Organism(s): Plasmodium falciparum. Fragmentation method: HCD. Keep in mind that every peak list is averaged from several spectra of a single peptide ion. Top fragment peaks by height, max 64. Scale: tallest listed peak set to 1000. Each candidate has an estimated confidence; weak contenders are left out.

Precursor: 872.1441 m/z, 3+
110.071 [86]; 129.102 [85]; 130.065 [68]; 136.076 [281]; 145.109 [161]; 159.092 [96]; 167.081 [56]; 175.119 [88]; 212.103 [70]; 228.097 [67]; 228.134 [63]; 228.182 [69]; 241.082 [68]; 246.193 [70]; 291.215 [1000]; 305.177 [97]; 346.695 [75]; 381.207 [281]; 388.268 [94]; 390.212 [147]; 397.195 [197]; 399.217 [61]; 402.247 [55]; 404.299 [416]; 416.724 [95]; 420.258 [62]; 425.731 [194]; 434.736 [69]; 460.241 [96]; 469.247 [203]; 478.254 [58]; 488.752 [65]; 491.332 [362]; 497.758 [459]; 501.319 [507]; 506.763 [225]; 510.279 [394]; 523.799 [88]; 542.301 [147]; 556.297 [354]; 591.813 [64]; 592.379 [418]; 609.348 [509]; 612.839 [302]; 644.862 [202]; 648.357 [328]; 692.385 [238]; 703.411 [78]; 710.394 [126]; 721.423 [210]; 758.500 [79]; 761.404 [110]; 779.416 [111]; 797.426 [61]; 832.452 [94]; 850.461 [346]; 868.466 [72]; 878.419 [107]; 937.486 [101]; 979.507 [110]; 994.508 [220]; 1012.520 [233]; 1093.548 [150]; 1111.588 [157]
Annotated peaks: 291.215 y1; 404.299 y2; 491.332 y3; 592.379 y4; 721.423 y5; 850.461 y6; 425.731 y6²⁺; 979.507 y7; 1093.548 y8; 397.195 b2; 510.279 b3; 609.348 b4; 305.177 b4²⁺; 710.394 b5; 797.426 b6; 399.217 b6²⁺; 868.466 b7; 434.736 b7²⁺; 478.254 b8²⁺; 1012.520 b9; 506.763 b9²⁺; 1111.588 b10; 556.297 b10²⁺; 612.839 b11²⁺; 648.357 b12²⁺; 703.411 y5-H2O; 832.452 y6-H2O; 692.385 b5-H2O; 346.695 b5-H2O²⁺; 779.416 b6-H2O; 390.212 b6-H2O²⁺; 937.486 b8-H2O; 469.247 b8-H2O²⁺; 994.508 b9-H2O; 497.758 b9-H2O²⁺; 228.134 internal-LN; 110.071 imm(H); 145.109 tag ion
Candidates, best first: {"[iTRAQ4plex]-HDIVTSASGVIALLNEEETSLK[iTRAQ4plex]": "99%"}
Modifications: an iTRAQ 4-plex tag on the N-terminus and an iTRAQ 4-plex tag on K22
Intensity explained: 73%
Bonds covered: 19 of 21
Residues the ladder does not order: H1-D2